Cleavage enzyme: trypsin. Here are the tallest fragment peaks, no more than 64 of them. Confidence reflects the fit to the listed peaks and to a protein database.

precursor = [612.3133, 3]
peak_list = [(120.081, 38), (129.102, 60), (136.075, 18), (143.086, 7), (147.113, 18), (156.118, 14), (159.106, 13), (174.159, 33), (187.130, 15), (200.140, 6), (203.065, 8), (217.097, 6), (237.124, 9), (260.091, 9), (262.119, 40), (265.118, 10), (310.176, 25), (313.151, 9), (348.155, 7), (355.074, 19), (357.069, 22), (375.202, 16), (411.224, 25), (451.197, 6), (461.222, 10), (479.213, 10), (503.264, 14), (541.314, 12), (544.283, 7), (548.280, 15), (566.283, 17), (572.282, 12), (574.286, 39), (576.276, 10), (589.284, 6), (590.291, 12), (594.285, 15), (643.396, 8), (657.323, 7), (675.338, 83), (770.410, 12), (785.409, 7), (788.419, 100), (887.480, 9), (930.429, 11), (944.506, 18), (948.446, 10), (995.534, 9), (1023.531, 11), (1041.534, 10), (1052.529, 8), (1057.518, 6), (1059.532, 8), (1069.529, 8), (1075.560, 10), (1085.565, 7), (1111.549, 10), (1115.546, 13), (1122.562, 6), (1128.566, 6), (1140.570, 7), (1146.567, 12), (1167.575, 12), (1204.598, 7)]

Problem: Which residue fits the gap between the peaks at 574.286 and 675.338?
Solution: Measured gap 101.052 versus residue mass 101.048: a match to threonine (T).

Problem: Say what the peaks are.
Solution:
147.113,y1 +K
310.176,y2 +Y
411.224,y3 +T
574.286,y4 +Y
675.338,y5 +T
788.419,y6 +L
887.480,y7 +V
944.506,y8 +G
1059.532,y9 +D
1146.567,y10 +S
262.119,b2 +FN
375.202,b3 +I
503.264,b4 +Q
590.291,b5 +S
948.446,b9
129.102,y1-H2O
657.323,y5-H2O
770.410,y6-H2O
1041.534,y9-H2O
1128.566,y10-H2O
572.282,b5-H2O
930.429,b9-H2O
203.065,int SD
237.124,int TY-CO
265.118,int TY
120.081,immonium F
136.075,immonium Y

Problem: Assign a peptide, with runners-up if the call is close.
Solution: FNIQSVSDGVLTYTYK
Estimated confidence: almost certain
Next best: nothing close